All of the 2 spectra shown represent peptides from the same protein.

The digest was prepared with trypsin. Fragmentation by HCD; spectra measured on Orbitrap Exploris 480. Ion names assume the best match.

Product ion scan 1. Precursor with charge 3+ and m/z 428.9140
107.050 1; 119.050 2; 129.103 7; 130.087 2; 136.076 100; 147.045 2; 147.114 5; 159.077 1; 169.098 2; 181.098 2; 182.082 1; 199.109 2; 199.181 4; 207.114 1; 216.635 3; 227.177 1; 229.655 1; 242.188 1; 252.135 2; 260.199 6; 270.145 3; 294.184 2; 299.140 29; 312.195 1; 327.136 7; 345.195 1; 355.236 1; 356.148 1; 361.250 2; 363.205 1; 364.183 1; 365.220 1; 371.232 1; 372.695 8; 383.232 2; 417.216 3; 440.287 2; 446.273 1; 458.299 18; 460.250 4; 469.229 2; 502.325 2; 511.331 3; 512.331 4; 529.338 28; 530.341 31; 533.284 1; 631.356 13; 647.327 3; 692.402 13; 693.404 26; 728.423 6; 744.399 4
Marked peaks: 129.10 [y1-H2O]; 130.09 [y1-NH3]; 136.08 [immonium Y]; 147.11 [y1]; 242.19 [y2-H2O]; 260.20 [y2]; 345.20 [b3-H2O]; 356.15 [int PEE]; 363.21 [b3]; 469.23 [int PEEL]; 502.33 [y4]; 728.42 [y6]
Candidates, best first:
1. AKYPPPEELIK	near certain
Another precursor seems to contribute: YYAPTLK [z=2] - 327.14 [b2]; 361.25 [y3]; 458.30 [y4]; 529.34 [y5]; 692.40 [y6]

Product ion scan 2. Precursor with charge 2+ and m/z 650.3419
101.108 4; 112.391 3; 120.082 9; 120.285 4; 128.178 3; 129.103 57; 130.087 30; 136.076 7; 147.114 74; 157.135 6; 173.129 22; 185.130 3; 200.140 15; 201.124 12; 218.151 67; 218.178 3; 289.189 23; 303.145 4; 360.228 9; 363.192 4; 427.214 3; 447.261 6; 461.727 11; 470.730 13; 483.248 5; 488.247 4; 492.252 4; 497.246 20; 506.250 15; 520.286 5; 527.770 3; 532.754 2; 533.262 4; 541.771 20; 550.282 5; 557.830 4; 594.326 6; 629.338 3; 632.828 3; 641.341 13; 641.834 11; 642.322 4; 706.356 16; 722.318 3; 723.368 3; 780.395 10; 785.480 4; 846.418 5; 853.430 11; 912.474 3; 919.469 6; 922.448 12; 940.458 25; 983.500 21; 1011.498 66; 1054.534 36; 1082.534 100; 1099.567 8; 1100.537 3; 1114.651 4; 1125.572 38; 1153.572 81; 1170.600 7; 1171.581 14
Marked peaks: 101.11 [immonium K]; 120.08 [immonium F]; 129.10 [y1-H2O]; 130.09 [y1-NH3]; 136.08 [immonium Y]; 147.11 [y1]; 173.13 [a2]; 200.14 [y2-H2O]; 201.12 [b2]; 218.15 [y2]; 289.19 [y3]; 360.23 [y4]; 427.21 [b7²⁺]; 447.26 [y5]; 461.73 [b8-H2O²⁺]; 470.73 [b8²⁺]; 497.25 [b9-H2O²⁺]; 506.25 [b9²⁺]; 520.29 [b4]; 533.26 [b10-NH3²⁺]; 541.77 [b10²⁺]; 550.28 [y10²⁺]; 594.33 [y6]; 641.34 [parent-H2O²⁺]; 641.83 [parent-NH3²⁺]; 706.36 [b6]; 723.37 [y7]; 780.40 [y8]; 853.43 [b7]; 919.47 [y9-NH3]; 922.45 [b8-H2O]; 940.46 [b8]; 983.50 [a9]; 1011.50 [b9]; 1054.53 [a10]; 1082.53 [b10]; 1099.57 [y10]; 1125.57 [a11]; 1153.57 [b11]
Candidates, best first:
1. SIYRGEFSAAAK	near certain

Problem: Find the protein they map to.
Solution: Menaquinol oxidoreductase (C3Y92_18540, A0A4P6HUG8, Solidesulfovibrio carbinolicus).

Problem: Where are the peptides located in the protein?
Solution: AKYPPPEELIK (2-12), SIYRGEFSAAAK (124-135).

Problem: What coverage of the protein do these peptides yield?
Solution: 4%, that is 23 of 537 residues.